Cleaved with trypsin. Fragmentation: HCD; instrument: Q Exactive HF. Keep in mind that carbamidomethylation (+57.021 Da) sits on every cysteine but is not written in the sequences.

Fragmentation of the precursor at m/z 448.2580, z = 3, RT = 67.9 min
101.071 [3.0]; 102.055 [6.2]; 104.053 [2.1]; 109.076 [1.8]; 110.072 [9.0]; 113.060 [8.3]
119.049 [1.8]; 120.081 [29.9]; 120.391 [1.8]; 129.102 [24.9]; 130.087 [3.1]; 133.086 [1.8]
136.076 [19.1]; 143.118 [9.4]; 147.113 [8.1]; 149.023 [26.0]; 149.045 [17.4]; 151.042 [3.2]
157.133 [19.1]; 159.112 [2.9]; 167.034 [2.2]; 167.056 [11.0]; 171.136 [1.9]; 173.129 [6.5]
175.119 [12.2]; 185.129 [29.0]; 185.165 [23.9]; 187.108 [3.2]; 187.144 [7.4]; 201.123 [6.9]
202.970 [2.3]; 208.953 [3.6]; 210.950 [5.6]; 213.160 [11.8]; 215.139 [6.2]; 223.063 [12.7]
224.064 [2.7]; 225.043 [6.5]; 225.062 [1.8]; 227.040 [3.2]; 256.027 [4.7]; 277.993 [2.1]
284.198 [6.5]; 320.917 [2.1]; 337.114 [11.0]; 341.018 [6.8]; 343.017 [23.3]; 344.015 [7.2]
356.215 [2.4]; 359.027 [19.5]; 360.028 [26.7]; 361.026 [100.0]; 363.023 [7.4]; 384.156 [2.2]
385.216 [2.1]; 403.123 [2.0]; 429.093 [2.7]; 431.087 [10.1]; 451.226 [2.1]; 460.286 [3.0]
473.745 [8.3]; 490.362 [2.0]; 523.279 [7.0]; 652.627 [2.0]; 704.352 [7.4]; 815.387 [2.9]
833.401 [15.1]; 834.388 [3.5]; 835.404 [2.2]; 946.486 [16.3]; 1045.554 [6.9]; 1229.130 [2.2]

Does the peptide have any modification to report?
None to report.

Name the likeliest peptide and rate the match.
{"IALVIEDEQGKK": 0.99}

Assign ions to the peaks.
y1 147.113
y4 460.286
y6 704.352
y7 833.401
y8 946.486
y8 2+ 473.745
y9 1045.554
y9 2+ 523.279
b2 185.129
y1-H2O 129.102
y1-NH3 130.087
y7-H2O 815.387
a2 157.133
immonium Q 101.071
immonium E 102.055